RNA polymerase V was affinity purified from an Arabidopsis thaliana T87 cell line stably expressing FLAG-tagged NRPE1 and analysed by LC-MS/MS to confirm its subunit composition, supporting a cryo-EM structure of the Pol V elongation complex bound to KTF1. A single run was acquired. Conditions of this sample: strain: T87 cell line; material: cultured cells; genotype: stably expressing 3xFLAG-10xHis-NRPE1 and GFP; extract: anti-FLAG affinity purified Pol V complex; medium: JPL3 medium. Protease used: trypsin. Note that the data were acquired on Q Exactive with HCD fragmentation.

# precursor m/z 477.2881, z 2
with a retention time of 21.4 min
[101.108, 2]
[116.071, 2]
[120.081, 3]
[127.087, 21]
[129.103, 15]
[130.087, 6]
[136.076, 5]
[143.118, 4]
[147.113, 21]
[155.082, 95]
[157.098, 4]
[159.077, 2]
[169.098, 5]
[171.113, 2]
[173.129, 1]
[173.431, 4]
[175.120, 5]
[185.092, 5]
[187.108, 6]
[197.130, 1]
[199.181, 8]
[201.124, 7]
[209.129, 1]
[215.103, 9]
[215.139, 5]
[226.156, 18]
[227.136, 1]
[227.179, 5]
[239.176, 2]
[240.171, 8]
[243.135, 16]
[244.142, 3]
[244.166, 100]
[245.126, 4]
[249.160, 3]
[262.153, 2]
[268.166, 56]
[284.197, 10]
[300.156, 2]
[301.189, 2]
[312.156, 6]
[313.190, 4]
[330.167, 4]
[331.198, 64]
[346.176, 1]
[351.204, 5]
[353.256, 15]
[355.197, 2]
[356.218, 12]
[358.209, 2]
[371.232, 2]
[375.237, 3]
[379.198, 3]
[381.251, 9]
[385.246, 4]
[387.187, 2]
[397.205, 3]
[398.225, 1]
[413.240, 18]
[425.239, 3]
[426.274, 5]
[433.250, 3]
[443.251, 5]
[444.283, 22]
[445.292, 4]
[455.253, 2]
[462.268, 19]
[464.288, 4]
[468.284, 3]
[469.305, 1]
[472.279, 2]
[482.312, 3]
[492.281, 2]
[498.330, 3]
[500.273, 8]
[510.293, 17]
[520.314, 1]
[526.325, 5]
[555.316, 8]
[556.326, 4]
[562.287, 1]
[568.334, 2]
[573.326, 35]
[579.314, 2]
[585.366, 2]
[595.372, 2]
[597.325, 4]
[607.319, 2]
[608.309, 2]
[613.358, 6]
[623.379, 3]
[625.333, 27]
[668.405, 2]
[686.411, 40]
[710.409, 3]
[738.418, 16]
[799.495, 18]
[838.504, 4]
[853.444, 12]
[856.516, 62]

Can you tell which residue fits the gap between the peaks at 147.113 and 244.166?
The observed gap, 97.053, agrees with the residue mass of proline (P), 97.053.

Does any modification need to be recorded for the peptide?
None to report.

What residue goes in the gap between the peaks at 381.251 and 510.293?
Measured gap 129.042 versus residue mass 129.043: a match to glutamate (E).

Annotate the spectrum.
147.113 = y1+ | 244.166 = y2+ | 331.198 = y3+ | 444.283 = y4+ | 573.326 = y5+ | 686.411 = y6+ | 799.495 = y7+ | 856.516 = y8+ | 155.082 = b2+ | 268.166 = b3+ | 381.251 = b4+ | 510.293 = b5+ | 623.379 = b6+ | 710.409 = b7+ | 129.103 = y1-H2O+ | 130.087 = y1-NH3+ | 226.156 = y2-H2O+ | 313.190 = y3-H2O+ | 426.274 = y4-H2O+ | 555.316 = y5-H2O+ | 668.405 = y6-H2O+ | 838.504 = y8-H2O+ | 492.281 = b5-H2O+ | 127.087 = a2+ | 240.171 = a3+ | 353.256 = a4+ | 468.284 = precursor-H2O++ | 143.118 = internal-GL-CO | 157.098 = internal-SP-CO | 171.113 = internal-GL | 173.129 = internal-IS-CO | 185.092 = internal-SP | 201.124 = internal-IS | 215.139 = internal-IE-CO | 243.135 = internal-IE | 284.197 = internal-GLI | 312.156 = internal-EIS-H2O | 330.167 = internal-EIS | 356.218 = internal-LIE | 413.240 = internal-GLIE | 443.251 = internal-IEIS | 469.305 = internal-LIEI | 101.108 = imm(K)

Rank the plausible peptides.
PGLIEISPK
Conf.: 99%

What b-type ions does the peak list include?
b2, b3, b4, b5, b6 and b7.

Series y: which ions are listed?
y1, y2, y3, y4, y5, y6, y7 and y8.

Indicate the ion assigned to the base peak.
The annotation at m/z 244.166 is y2+, which stands for the last 2 residues (PK), charge 1+.

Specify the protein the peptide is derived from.
DNA-directed RNA polymerases II, IV and V subunit 3 (NRPB3, Q39211), residues 254 to 262 (other genes whose proteins hold it: 1).